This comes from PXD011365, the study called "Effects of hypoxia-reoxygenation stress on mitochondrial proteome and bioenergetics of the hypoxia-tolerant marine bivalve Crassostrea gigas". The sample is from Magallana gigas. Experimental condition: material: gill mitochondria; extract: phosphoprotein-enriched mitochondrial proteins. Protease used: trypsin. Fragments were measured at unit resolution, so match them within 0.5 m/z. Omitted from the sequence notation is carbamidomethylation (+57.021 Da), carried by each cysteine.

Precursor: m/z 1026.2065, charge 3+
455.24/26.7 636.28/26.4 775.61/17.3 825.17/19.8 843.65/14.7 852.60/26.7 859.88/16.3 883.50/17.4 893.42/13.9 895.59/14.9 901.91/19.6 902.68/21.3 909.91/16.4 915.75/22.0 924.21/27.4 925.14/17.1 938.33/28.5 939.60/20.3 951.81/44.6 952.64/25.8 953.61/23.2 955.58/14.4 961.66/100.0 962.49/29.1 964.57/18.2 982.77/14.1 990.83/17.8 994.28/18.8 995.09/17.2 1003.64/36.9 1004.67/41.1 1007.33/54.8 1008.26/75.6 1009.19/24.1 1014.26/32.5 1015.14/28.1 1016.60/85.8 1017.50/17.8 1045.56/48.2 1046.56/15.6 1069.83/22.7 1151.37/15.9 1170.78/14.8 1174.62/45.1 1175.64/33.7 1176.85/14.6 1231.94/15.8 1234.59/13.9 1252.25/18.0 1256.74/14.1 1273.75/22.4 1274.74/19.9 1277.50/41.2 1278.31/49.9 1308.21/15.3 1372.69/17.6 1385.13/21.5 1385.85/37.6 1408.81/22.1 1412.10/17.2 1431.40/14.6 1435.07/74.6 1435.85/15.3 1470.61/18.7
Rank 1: HAVTNPEILDELDIDEETKSVLLQNIK
Assignment confidence: strong, 90%
Alternatives: nothing close
Error: +0.0 ppm
Matched intensity: 11%
Bonds covered: 6 of 26
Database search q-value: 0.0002
Observed mass: 3075.598 Da
Order not fixed by the main ion series: T4-N5, P6-D10, E11-L22, L23-K27
Labelled peaks: y17++ (994.28) | y22++ (1277.50) | y24++ (1385.13) | y25++ (1435.07) | y26++ (1470.61) | b22++ (1231.94)